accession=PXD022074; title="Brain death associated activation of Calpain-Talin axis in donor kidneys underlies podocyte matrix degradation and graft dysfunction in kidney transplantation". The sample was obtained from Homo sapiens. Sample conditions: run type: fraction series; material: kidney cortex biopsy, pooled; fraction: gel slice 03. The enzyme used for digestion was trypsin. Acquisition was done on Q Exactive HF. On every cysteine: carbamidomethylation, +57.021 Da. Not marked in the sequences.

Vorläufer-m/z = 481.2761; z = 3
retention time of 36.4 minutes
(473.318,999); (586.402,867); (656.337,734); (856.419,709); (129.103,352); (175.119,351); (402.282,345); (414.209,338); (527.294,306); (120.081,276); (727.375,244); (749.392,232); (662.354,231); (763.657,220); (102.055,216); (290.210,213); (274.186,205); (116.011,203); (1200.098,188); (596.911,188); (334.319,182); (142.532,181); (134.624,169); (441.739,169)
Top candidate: RQELEAELAKVR
Estimated probability: 0.99
Other possibilities: none
Elemental formula: C61H108N20O20 | Theoretical neutral mass: 1440.8049 Da | Cleavages seen: 9 of 11 | Source protein: Plectin (PLEC, Q15149) | Order not shown by the fragments: R1-E3
Ion assignments:
102.06,imm(E)
175.12,y1
274.19,y2
402.28,y3
414.21,b3
473.32,y4
527.29,b4
586.40,y5
656.34,b5
727.38,b6
856.42,b7